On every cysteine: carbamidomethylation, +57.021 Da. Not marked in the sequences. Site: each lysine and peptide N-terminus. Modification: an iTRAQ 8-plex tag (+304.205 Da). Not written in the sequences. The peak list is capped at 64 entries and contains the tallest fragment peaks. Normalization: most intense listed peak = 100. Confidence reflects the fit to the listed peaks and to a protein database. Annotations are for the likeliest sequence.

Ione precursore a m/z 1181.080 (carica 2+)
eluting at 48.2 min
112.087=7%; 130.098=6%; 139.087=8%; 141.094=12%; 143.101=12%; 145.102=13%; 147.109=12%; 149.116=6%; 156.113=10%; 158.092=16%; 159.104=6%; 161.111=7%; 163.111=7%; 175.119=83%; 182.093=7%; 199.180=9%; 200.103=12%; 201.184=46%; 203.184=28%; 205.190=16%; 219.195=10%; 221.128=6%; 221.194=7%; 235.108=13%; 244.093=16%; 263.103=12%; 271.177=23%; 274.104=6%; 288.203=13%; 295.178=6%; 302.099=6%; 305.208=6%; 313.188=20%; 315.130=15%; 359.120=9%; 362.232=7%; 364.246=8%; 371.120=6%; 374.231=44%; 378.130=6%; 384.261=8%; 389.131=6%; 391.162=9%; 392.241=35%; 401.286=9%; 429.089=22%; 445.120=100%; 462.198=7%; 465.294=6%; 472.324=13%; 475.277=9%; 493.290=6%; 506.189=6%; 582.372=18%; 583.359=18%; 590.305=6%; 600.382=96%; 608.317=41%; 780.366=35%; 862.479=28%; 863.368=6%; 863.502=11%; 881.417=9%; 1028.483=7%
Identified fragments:
ion	m/z
y1	175.119
y2	288.203
y3	401.286
y4	472.324
y5	600.382
y7	862.479
b1	392.241
b2	493.290
b3	608.317
b5	780.366
b6	881.417
b7	1028.483
y1-NH3	158.092
y2-NH3	271.177
y3-NH3	384.261
y5-NH3	583.359
b2-H2O	475.277
b3-H2O	590.305
a1	364.246
a2	465.294
QA internal	200.103
DF-CO internal	235.108
DQ internal	244.093
DF internal	263.103
TN[Deamidated]G internal	274.104
GED internal	302.099
QAL internal	313.188
DQA internal	315.130
GGED internal	359.120
DFD internal	378.130
TN[Deamidated]GD internal	389.131
FDQ internal	391.162
FDQA internal	462.198
DFDQ internal	506.189
imm. R-NH3	112.087
tag ion	305.208
Suggested sequence: STN[Deamidated]GDTFLGGEDFDQALLR, probability 99%
PTMs: deamidation on N3; Intensity explained: 58%; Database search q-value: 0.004; From protein: Stress-70 protein, mitochondrial (Hspa9, P48721); Observed mass: 2360.145 Da; Residues the ladder does not order: G4-D5, L8-D12, F13-D14

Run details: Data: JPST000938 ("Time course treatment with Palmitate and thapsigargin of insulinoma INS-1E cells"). Species: Rattus rattus. Proteins were digested with trypsin. Note that the data were acquired on LTQ Orbitrap Velos with HCD fragmentation.